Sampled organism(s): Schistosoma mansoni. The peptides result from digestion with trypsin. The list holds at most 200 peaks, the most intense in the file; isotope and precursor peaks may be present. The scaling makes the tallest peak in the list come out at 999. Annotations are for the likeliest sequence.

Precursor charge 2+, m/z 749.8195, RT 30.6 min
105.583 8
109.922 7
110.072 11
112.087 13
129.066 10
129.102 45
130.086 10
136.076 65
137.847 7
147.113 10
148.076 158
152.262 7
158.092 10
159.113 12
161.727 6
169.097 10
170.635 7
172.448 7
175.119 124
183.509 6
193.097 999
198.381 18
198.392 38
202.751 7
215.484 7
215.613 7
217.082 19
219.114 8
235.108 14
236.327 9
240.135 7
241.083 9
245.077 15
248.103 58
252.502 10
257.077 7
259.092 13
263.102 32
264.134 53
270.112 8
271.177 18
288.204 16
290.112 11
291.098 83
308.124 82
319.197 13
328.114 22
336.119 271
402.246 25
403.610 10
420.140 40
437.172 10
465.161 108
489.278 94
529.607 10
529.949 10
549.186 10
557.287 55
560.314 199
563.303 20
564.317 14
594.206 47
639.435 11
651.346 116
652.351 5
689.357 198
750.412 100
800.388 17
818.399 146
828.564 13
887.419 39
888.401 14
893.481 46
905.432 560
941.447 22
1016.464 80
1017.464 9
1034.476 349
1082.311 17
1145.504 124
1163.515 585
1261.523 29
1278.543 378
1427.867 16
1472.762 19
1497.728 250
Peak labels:
mz,ion
112.087,immonium R-NH3
136.076,immonium Y
158.092,y1-NH3
175.119,y1
193.097,a1
217.082,internal-ES
241.083,internal-EE-H2O
245.077,internal-DE
259.092,internal-EE
271.177,y2-NH3
288.204,y2
308.124,a2
336.119,b2
402.246,y3
465.161,b3
489.278,y4
560.314,y5
594.206,b4
689.357,y6
800.388,y7-H2O
818.399,y7
887.419,y8-H2O
888.401,y8-NH3
905.432,y8
1016.464,y9-H2O
1017.464,y9-H2O+i
1034.476,y9
1145.504,y10-H2O
1163.515,y10
1261.523,y11-NH3
1278.543,y11
Proposed peptide: [Carbamidomethyl]-YDEESEEASNLR 0.80